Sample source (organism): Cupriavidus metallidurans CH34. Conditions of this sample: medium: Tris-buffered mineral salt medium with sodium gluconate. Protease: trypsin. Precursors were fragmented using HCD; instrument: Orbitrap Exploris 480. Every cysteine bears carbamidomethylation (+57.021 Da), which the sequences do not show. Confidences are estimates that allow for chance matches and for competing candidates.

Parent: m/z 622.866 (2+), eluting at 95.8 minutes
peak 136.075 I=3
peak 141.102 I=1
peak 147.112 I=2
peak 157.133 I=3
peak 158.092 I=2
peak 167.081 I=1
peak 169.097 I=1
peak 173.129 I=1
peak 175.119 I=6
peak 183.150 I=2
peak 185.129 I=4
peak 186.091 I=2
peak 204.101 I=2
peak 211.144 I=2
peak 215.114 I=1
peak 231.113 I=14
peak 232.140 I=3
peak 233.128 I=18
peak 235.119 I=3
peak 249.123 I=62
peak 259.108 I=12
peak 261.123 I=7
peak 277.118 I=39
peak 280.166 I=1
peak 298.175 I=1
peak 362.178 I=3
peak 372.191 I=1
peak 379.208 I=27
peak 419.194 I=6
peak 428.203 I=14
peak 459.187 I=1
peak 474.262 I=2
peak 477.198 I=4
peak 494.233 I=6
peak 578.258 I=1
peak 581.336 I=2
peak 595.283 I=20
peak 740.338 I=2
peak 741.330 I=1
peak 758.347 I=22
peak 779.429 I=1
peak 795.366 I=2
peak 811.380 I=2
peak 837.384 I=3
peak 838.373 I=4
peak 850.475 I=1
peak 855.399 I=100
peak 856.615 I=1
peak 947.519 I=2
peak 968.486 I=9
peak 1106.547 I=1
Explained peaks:
m/z 136.075: immonium Y
m/z 147.112: y1
m/z 157.133: a2
m/z 185.129: b2
m/z 474.262: y8^2
m/z 779.429: y6
m/z 850.475: y7
m/z 947.519: y8
ID: LALPAYEQVLK
Assignment confidence: 0.90
Alternatives: nothing close
Calculated mass: 1243.7176 Da
Share of listed intensity explained: 4%
Backbone bonds with an ion: 5 of 10
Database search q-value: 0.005
Protein match: Glycine--tRNA ligase alpha subunit (glyQ, Q1LR92)
Organism: Cupriavidus metallidurans
Neutral mass: 1243.717 Da
Stretches of unproven order: L1-A2, Y6-L10
Likely co-fragmented peptide: EFLPYTDFGR (2+), giving y1 175.119, y2 232.140, b2 277.118, y3 379.208, y4 494.233, y5 595.283, y6 758.347, y7 855.399, y8 968.486